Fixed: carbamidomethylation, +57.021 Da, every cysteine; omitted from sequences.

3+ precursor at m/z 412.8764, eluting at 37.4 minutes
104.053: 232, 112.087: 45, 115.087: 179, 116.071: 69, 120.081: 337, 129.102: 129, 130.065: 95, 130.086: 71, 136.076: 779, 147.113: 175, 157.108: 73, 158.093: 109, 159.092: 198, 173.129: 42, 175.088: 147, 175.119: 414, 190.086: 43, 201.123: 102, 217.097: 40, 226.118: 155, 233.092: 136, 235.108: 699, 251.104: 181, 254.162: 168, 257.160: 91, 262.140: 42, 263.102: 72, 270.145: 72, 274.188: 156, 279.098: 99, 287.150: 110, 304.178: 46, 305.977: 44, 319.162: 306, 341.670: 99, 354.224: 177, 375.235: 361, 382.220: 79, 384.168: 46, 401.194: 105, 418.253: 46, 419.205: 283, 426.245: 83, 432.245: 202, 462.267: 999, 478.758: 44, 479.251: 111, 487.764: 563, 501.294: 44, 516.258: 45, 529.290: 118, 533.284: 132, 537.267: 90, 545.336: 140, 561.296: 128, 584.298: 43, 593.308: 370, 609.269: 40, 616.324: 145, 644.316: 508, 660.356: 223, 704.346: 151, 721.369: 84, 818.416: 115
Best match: DFRPQMSTVR (high)
Formula: C52H85N17O16S
Monoisotopic mass: 1235.6081 Da
Error: -0.6 ppm
Intensity explained: 62%
Cleavages seen: 9 of 9
Protein match: Electron transfer flavoprotein subunit alpha (etfA3, Q18AQ5)
Residues: 151-160
Organism: Clostridioides difficile
Order not fixed by the main ion series: none
Fragment assignments:
104.053: 232 "M immonium", 112.087: 45 "R-NH3 immonium", 115.087: 179 "?", 116.071: 69 "?", 120.081: 337 "F immonium", 129.102: 129 "?", 130.065: 95 "?", 130.086: 71 "?", 136.076: 779 "?", 147.113: 175 "?", 157.108: 73 "y1-H2O", 158.093: 109 "y1-NH3", 159.092: 198 "?", 173.129: 42 "internal TV-CO", 175.088: 147 "?", 175.119: 414 "y1", 190.086: 43 "?", 201.123: 102 "internal TV", 217.097: 40 "?", 226.118: 155 "internal PQ", 233.092: 136 "?", 235.108: 699 "a2", 251.104: 181 "?", 254.162: 168 "internal RP", 257.160: 91 "y2-NH3", 262.140: 42 "?", 263.102: 72 "b2", 270.145: 72 "?", 274.188: 156 "y2", 279.098: 99 "?", 287.150: 110 "?", 304.178: 46 "internal FR", 305.977: 44 "?", 319.162: 306 "?", 341.670: 99 "?", 354.224: 177 "?", 375.235: 361 "y3", 382.220: 79 "internal RPQ", 384.168: 46 "?", 401.194: 105 "b3-H2O", 418.253: 46 "?", 419.205: 283 "b3", 426.245: 83 "?", 432.245: 202 "?", 462.267: 999 "y4", 478.758: 44 "y8-H2O++", 479.251: 111 "y8-NH3++", 487.764: 563 "y8++", 501.294: 44 "?", 516.258: 45 "b4", 529.290: 118 "internal FRPQ", 533.284: 132 "?", 537.267: 90 "?", 545.336: 140 "?", 561.296: 128 "y9++", 584.298: 43 "?", 593.308: 370 "y5", 609.269: 40 "?", 616.324: 145 "a5", 644.316: 508 "b5", 660.356: 223 "?", 704.346: 151 "y6-NH3", 721.369: 84 "y6", 818.416: 115 "y7"

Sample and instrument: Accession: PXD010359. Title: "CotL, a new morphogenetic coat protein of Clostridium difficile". The sample was sourced from Clostridioides difficile 630. The study characterises CotL, a spore coat protein of Clostridioides difficile needed for assembly of the spore coat and exosporium. Shotgun proteomics of purified spores was used to identify spore proteins. Only one run, from strain 630 spores, is deposited here. Sample conditions: strain: 630; material: spores; extract: total spore proteins, urea 8 M. Proteins were subjected to digestion with trypsin. Setup: Q Exactive HF, HCD.